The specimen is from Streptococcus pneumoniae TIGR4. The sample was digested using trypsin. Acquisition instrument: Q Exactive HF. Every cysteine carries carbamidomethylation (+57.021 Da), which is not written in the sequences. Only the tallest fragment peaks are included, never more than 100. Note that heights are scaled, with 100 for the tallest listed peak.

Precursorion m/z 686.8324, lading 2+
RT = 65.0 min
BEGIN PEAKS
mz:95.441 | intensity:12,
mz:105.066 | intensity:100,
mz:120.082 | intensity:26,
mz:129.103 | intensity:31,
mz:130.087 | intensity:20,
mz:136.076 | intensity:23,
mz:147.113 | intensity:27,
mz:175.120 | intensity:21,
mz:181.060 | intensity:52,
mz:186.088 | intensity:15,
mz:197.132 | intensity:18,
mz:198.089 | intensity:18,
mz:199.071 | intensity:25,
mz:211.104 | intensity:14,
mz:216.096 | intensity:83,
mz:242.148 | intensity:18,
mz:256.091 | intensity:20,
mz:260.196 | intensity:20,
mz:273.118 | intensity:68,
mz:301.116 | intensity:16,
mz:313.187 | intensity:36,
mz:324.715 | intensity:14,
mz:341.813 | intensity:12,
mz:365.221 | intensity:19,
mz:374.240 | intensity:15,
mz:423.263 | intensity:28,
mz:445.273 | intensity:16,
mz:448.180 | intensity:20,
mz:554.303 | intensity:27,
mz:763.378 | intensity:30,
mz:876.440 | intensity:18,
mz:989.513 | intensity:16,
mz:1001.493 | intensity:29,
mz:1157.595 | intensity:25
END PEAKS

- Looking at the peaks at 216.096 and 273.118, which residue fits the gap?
  The gap comes to 57.022. The residue that fits is glycine (G), residue mass 57.021.

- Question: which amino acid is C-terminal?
  Lysine, K.

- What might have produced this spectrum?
  * SQGVDANFMYLK 99%

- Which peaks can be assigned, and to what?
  [(120.082, "immonium F"), (129.103, "y1-H2O"), (130.087, "y1-NH3"), (136.076, "immonium Y"), (147.113, "y1"), (186.088, "internal QG"), (198.089, "b2-H2O"), (199.071, "b2-NH3"), (216.096, "b2"), (256.091, "b3-NH3"), (260.196, "y2"), (273.118, "b3"), (301.116, "internal DAN"), (423.263, "y3"), (448.180, "internal DANF"), (554.303, "y4"), (1001.493, "y8")]

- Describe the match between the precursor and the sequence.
  With a calculated m/z of 686.8319, the error comes to +0.7 ppm.

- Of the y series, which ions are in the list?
  y1, y2, y3, y4 and y8.